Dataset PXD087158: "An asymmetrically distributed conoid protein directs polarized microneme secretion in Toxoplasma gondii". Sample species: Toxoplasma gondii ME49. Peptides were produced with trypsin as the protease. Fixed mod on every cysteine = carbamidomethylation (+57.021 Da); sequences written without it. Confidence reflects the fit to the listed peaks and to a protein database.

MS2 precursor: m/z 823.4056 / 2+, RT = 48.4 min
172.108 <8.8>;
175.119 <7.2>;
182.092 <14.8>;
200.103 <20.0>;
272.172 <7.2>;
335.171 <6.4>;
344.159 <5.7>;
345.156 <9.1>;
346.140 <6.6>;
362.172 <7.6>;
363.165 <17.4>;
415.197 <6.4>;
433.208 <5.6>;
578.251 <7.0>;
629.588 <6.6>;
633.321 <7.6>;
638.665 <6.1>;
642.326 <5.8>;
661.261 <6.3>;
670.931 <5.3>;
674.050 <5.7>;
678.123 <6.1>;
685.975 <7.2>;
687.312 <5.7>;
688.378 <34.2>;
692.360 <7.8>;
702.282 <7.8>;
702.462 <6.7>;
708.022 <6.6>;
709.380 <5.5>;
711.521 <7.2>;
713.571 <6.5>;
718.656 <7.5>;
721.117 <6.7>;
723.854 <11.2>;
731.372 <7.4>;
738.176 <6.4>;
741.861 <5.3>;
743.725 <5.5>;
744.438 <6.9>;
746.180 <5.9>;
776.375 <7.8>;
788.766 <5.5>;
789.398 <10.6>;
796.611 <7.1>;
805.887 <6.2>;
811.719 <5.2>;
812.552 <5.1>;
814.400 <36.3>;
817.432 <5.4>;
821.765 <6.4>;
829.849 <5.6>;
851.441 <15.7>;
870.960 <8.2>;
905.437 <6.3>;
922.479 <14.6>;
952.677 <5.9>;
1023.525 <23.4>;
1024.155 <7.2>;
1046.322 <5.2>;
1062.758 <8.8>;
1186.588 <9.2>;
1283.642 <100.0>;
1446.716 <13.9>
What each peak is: y1 175.119 | y2 272.172 | y6 688.378 | y7 851.441 | y8 922.479 | y9 1023.525 | y10 1186.588 | y11 1283.642 | y11^2 642.326 | y12 1446.716 | y12^2 723.854 | b2 200.103 | b3 363.165 | y11-18^2 633.321 | b2-18 182.092 | b3-18 345.156 | b3-17 346.140 | a2 172.108 | a3 335.171 | precursor-18^2 814.400 | PYT-18 internal 344.159 | PYT internal 362.172 | PYTA internal 433.208
Top hit: QAYPYTAYPYGVPR
Match probability: 99%
Mods: none | Chemical formula: C79H108N18O21 | Backbone bonds with an ion: 9 of 13 | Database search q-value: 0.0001 | Protein: Inner membrane complex protein 22 (TGME49_316340, A0A125YHU0) | Protein positions: 229-242 | Organism: Toxoplasma gondii